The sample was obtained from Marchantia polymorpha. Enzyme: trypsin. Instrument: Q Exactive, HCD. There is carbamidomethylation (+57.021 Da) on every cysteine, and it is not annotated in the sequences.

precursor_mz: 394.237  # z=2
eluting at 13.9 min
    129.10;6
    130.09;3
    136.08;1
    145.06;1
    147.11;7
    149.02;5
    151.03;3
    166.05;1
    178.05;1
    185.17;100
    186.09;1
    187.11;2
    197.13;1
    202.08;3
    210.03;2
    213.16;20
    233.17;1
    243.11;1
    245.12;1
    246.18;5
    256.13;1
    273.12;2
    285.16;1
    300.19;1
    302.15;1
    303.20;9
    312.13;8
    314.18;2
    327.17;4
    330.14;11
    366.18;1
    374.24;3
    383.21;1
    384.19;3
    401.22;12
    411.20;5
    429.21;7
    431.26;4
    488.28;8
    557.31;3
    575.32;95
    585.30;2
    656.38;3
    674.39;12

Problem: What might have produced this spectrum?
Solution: {"LVSGGAGVK": "99%"}

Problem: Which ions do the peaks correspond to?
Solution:
147.11 → y1
246.18 → y2
303.20 → y3
374.24 → y4
431.26 → y5
488.28 → y6
575.32 → y7
674.39 → y8
213.16 → b2
300.19 → b3
129.10 → y1-H2O
130.09 → y1-NH3
557.31 → y7-H2O
656.38 → y8-H2O
185.17 → a2
145.06 → int. SG
186.09 → int. GGA
187.11 → int. VS
202.08 → int. SGG
243.11 → int. GGAG
273.12 → int. SGGA
285.16 → int. GAGV